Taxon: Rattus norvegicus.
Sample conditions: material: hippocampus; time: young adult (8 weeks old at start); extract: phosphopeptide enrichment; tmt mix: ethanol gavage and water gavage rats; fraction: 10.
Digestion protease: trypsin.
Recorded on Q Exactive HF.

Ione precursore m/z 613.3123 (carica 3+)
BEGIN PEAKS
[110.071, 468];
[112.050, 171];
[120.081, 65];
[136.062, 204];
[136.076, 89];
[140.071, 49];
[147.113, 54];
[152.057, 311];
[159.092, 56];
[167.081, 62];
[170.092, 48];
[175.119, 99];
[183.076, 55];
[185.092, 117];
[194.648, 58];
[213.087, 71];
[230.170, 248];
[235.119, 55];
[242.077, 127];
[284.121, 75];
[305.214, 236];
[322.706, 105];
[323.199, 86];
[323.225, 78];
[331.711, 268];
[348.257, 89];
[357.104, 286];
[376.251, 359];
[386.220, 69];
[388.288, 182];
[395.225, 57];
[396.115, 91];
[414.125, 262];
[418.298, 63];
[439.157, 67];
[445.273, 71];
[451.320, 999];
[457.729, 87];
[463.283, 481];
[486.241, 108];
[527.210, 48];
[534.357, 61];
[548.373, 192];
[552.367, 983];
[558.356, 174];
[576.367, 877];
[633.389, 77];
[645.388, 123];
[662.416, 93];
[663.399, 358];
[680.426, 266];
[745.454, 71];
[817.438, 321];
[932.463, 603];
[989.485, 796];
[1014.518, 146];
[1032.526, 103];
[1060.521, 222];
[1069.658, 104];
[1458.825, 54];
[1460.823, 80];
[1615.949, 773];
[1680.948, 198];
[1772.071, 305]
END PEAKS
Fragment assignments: 451.320 (y1), 552.367 (y2), 680.426 (y3), 376.251 (b1), 463.283 (b2), 576.367 (b3), 633.389 (b4), 534.357 (y2-H2O), 662.416 (y3-H2O), 663.399 (y3-NH3), 331.711 (y3-H2O 2+), 445.273 (b2-H2O), 558.356 (b3-H2O), 817.438 (b6-H3PO4), 932.463 (b7-H3PO4), 989.485 (b8-H3PO4), 1060.521 (b9-H3PO4), 348.257 (a1), 548.373 (a3), 305.214 (tag ion)
Peptide: (+304.21)-ASLGS(+79.97)DDGAQTK(+304.21)
Match probability: 99%
Modified residues: a TMTpro tag on the N-terminus, phosphorylation on S5 and a TMTpro tag on K12
Molecular formula: C61[13C]14H127N16[15N]4O30P
Monoisotopic mass: 1836.9116 Da
Share of listed intensity explained: 56%
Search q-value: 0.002
From protein: Adenylate cyclase type 9 (Adcy9, M0R5U4)
Protein positions: 1311-1322
Protein's organism: Rattus norvegicus
Residues the ladder does not order: S5-A9